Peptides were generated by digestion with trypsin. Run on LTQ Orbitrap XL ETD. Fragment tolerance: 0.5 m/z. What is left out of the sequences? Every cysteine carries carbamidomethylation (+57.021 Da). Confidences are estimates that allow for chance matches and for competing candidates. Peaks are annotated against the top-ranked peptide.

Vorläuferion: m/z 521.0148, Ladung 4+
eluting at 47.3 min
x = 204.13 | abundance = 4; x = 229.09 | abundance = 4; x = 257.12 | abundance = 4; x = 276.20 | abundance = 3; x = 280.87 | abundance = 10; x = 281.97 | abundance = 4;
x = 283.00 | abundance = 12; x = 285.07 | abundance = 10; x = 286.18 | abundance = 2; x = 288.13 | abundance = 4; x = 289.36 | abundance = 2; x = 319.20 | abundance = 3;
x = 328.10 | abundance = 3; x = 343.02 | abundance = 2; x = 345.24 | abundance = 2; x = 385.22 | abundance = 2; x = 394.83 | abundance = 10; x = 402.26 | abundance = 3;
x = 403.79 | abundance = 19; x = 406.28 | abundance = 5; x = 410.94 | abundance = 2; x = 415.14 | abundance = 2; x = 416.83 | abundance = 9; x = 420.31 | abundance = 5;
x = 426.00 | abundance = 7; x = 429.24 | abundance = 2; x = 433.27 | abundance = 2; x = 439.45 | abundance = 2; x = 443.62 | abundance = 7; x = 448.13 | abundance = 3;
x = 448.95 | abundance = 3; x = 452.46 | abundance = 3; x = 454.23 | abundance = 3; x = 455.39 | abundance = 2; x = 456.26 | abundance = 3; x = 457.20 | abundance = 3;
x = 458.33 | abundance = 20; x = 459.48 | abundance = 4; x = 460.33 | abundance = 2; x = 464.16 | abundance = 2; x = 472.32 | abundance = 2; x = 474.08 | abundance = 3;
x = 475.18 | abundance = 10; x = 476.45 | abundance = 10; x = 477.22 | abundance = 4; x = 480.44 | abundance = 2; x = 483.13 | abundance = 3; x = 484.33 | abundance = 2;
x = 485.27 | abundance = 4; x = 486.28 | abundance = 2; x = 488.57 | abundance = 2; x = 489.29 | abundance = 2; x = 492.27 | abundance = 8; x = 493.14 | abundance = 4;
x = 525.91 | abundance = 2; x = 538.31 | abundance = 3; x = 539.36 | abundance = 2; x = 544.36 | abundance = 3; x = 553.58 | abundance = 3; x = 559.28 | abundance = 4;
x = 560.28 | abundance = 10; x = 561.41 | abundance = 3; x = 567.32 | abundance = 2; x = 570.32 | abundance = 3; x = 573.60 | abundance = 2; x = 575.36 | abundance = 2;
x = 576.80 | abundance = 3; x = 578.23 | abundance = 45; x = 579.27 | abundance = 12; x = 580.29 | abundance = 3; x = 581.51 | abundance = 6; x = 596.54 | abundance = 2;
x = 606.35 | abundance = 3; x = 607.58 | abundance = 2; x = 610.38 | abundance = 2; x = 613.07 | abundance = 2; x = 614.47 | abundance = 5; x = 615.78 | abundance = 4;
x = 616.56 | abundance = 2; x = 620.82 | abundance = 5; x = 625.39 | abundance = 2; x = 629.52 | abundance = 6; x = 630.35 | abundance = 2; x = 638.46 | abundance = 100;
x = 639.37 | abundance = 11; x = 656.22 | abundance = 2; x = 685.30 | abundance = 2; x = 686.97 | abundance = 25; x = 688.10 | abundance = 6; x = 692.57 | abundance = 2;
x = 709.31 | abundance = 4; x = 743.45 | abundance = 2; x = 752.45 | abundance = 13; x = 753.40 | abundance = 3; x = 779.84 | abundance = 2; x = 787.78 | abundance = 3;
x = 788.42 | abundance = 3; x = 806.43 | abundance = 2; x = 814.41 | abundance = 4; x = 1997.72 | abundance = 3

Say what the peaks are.
y2	204.13
b2	276.20
y3	319.20
y8-H2O^2	394.83
y8^2	403.79
y4	406.28
b8^2 or b12^3	458.33
b5	559.28
y6-H2O	560.28
y6-H2O 13C	561.41
y6	578.23
y6 13C	579.27
b10^2	581.51
b11^2	638.46
b6-H2O	656.22
b12^2	686.97
y7	709.31
b13^2	752.45
y8	806.43

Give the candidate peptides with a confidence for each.
FKGPEDKLFVNPMATSDGK
Posterior probability: 99%

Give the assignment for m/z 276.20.
m/z 276.20 is due to b2, that is, the first 2 residues (FK), charge 1+.

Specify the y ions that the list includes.
y2, y3, y4, y6, y7 and y8.

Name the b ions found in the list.
b2, b5, b10, b11, b12 and b13.

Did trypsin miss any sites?
2 missed, following K2 and K7.